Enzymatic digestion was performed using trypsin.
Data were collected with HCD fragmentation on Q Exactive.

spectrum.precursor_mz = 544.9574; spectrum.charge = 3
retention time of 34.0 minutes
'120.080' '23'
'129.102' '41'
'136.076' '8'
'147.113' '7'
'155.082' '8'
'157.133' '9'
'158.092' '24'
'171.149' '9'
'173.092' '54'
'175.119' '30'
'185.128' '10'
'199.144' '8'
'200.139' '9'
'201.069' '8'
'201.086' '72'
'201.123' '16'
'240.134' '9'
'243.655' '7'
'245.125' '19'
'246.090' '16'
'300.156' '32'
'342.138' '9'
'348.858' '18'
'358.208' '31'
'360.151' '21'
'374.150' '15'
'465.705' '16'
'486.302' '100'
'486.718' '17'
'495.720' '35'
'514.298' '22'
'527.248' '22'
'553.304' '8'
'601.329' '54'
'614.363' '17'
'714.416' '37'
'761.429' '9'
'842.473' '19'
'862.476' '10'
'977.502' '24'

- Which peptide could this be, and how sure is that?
  * AEVVEKDTFQPTIR: 99%

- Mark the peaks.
  175.119 (y1) | 486.302 (y4) | 243.655 (y4²⁺) | 614.363 (y5) | 761.429 (y6) | 862.476 (y7) | 977.502 (y8) | 553.304 (y9²⁺) | 201.086 (b2) | 300.156 (b3) | 158.092 (y1-NH3) | 173.092 (a2) | 171.149 (internal VV-CO) | 199.144 (internal VV) | 120.080 (imm. F)

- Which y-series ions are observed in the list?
  y1, y4, y5, y6, y7, y8 and y9.